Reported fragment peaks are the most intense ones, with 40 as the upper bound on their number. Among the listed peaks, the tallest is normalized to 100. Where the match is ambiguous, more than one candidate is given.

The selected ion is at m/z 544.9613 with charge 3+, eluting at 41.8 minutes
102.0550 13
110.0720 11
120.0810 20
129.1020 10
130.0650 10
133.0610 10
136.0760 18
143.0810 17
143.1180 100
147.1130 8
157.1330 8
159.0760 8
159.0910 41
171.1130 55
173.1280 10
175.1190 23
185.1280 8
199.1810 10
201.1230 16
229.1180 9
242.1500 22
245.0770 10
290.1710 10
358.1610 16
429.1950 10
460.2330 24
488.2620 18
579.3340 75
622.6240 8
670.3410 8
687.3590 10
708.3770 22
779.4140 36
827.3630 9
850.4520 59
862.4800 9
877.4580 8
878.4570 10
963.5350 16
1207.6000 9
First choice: AVAALDEIAAEPGHLR
Confidence: 0.99
Competing matches: none found
Modifications: none | Precursor error: -0.6 ppm | Share of listed intensity explained: 73% | Bonds covered: 9 of 15 | Protein match: Probable transcriptional regulatory protein (Rv1773c, O06806) | Protein positions: 22-37 | Organism: Mycobacterium tuberculosis | Neutral mass: 1631.862 Da | Order not shown by the fragments: A1-V2, A4-L5, D6-E7, P12-L15
Annotated peaks: a_2 (143.1180) | y_5 (579.3340) | y_8 (850.4520) | b_2 (171.1130) | y_7 (779.4140) | y_1 (175.1190) | b_3 (242.1500) | y_6 (708.3770) | y_14+++ (488.2620) | int. AA (143.0810) | int. LDE (358.1610) | y_9 (963.5350) | int. LD-CO (201.1230) | E immonium (102.0550) | H immonium (110.0720) | y_13-H2O++ (687.3590) | int. DE (245.0770) | y_5++ (290.1710) | int. ALDE (429.1950) | y_11 (1207.6000) | int. LD (229.1180) | int. AL (185.1280) | int. AL-CO (157.1330) | b_7 (670.3410)

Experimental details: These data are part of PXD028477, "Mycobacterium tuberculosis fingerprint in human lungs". Species listed for the study: Homo sapiens and Mycobacterium tuberculosis H37Rv. Conditions of this sample: material: exhaled breath condensate; extract: total protein, trypsin digest. For digestion, trypsin was used. Which instrument? Q Exactive HF-X.